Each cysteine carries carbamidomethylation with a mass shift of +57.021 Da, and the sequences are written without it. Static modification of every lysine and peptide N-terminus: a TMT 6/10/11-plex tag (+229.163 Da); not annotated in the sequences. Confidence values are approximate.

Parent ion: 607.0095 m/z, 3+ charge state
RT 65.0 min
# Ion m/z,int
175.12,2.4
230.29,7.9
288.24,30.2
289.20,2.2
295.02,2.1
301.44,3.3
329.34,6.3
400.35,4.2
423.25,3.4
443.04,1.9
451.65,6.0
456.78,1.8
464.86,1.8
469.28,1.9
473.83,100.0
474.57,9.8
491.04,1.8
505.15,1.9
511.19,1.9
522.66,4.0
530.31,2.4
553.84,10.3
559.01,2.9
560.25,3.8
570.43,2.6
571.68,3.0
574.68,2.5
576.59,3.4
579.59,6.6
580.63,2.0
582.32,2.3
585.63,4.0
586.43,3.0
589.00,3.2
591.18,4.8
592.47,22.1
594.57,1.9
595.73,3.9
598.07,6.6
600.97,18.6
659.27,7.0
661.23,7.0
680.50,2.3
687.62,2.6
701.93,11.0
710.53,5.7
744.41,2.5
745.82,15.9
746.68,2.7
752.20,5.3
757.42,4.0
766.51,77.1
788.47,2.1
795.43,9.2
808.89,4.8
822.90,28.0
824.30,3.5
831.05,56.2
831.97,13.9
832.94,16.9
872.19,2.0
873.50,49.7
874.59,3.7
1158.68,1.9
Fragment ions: {"175.12": "y1", "288.24": "y2", "329.34": "b1", "400.35": "b2", "473.83": "y6^2", "560.25": "b3", "600.97": "p-18^3", "710.53": "y10^2", "745.82": "y11^2", "766.51": "b10^2", "822.90": "b11^2", "873.50": "b6", "874.59": "b6 M+1", "1158.68": "y8"}
Sequence: VACTPDTAKELR
Posterior probability: 99%
Modified residues: only the fixed ones; Molecular formula: C72[13C]8H137N19[15N]2O24S; Calculated mass: 1818.0075 Da; Error: -0.5 ppm; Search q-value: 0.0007; Taxon: Paratrimastix pyriformis

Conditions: The sample under study is from Paratrimastix pyriformis. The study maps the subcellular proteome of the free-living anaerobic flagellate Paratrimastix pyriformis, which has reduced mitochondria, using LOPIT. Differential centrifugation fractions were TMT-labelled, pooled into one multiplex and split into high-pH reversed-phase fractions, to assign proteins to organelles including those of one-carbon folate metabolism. The sample: material: cells; tmt channels: differential centrifugation subcellular fractions (LOPIT). Digestion: trypsin. These are CID spectra acquired on Orbitrap Fusion. Fragment masses are of low resolution, good to about 0.5 m/z.